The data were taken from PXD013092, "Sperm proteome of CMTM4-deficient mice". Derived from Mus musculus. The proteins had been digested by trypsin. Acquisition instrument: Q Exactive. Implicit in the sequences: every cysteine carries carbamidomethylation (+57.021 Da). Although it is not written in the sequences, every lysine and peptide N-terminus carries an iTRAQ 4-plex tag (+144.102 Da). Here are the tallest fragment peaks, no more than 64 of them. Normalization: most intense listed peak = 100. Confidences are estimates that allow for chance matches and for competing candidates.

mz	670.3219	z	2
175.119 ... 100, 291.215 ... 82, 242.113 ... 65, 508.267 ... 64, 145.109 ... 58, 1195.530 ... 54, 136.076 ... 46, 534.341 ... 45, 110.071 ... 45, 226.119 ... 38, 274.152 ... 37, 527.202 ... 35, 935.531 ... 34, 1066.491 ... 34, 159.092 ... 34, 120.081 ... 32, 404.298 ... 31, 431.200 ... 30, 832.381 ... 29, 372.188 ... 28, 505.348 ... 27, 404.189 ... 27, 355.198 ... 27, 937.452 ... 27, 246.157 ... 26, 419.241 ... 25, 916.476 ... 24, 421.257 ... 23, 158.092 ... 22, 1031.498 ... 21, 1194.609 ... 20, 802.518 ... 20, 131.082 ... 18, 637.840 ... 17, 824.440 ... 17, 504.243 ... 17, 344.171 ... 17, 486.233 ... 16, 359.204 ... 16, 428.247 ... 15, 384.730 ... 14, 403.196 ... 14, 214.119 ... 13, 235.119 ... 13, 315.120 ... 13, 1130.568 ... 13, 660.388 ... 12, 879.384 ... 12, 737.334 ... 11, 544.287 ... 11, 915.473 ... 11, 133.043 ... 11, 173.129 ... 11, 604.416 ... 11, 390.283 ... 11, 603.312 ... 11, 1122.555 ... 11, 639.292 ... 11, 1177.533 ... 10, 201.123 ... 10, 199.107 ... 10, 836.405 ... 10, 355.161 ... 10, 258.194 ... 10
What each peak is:
120.081  immonium F
145.109  tag ion
158.092  y1-NH3
159.092  immonium W
175.119  y1
246.157  a1
274.152  b1
344.171  y2-NH3
403.196  b2
486.233  b3-H2O
504.243  b3
508.267  y3
603.312  b4
737.334  y5
832.381  b6
836.405  y6
937.452  y7
1066.491  y8
Ranking:
  EETVNDFWR - near certain
Mods: only the fixed ones | Formula: C57[13C]3H86N15[15N]O19 | Calculated mass: 1338.6326 Da | Error: -2.5 ppm | Explained intensity: 35% | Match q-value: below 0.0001 | Protein: Receptor-type tyrosine-protein phosphatase alpha (Ptpra, P18052) | Protein positions: 345-353 | Organism: Mus musculus